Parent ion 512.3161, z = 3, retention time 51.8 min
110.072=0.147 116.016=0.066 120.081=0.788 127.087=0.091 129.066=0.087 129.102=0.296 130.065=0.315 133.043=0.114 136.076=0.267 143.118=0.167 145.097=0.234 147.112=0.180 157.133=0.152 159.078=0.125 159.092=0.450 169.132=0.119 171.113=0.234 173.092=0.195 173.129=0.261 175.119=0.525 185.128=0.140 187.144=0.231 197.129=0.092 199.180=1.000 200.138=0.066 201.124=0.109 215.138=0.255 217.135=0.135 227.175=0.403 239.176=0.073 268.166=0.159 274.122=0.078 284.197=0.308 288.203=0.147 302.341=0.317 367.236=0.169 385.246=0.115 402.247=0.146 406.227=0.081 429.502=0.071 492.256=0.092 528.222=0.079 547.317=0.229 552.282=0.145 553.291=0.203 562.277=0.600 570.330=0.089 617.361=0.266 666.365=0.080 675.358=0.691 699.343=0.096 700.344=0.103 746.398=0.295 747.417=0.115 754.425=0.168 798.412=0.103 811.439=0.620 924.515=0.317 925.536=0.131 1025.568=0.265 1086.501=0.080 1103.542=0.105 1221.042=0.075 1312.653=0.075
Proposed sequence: LLGLLTLGHEVLTR
Confidence in the match: confident
Elemental formula: C70H123N19O19
Intensity explained: 30%
Residues the ladder does not order: E10-T13
Interpreted peaks:
mz,ion
110.072,imm. H
175.119,y1
199.180,a2
227.175,b2
284.197,b3
385.246,int GLLT
406.227,y7++
617.361,y5
754.425,y6
811.439,y7
924.515,y8
1025.568,y9

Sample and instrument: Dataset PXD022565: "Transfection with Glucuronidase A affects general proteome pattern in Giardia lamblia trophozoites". Biological source: Giardia duodenalis assemblage B. Trophozoite pellets lysed in 8 M urea, reduced, alkylated, acetone precipitated, trypsin digested; 500 ng injected in triplicate on EASY-nLC 1000 C18 60 min gradient, Q Exactive HF, top-15 data-dependent acquisition. Recorded for this sample: strain: WBC6; material: trophozoites; genotype: wild type (untransfected); medium: modified TYI-S-33. The enzyme used for digestion was trypsin. Instrument: Q Exactive HF (fragmentation by HCD).